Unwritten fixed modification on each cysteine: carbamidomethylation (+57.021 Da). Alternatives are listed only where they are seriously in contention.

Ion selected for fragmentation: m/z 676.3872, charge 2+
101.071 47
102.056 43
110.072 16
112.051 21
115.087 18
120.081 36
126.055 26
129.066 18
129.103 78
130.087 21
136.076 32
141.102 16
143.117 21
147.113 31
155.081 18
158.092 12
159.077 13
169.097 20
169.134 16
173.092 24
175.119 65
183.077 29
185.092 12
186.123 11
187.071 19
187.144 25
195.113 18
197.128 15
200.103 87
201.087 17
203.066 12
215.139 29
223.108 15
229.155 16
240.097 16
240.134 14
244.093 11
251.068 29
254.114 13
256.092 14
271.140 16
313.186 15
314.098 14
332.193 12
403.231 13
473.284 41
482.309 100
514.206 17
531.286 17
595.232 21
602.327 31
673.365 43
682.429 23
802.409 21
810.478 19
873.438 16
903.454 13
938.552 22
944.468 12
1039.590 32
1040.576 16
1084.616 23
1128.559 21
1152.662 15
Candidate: AQLTQQSLPPIR
Reliability: 0.99
Modified residues: none
Molecular formula: C59H102N18O18
Calculated mass: 1350.7619 Da
Precursor mass error: -1.6 ppm
Bonds covered: 7 of 11
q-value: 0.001
Protein's organism: Chlorella vulgaris
Precursor neutral mass: 1350.760 Da
Stretches of unproven order: A1-Q2, S7-L8, P9-I11
Ion assignments: 175.119 [y1], 482.309 [y4], 682.429 [y6], 810.478 [y7], 938.552 [y8], 1039.590 [y9], 1152.662 [y10], 200.103 [b2], 313.186 [b3], 158.092 [y1-NH3], 183.077 [b2-NH3], 101.071 [Q immonium]

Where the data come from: The sample originates from Chlorella vulgaris. Sample conditions: material: whole cells; treatment: spark discharge; extract: pellet; time: directly processed. Digestion was done with trypsin. Mass spectrometer Q Exactive, fragmentation HCD.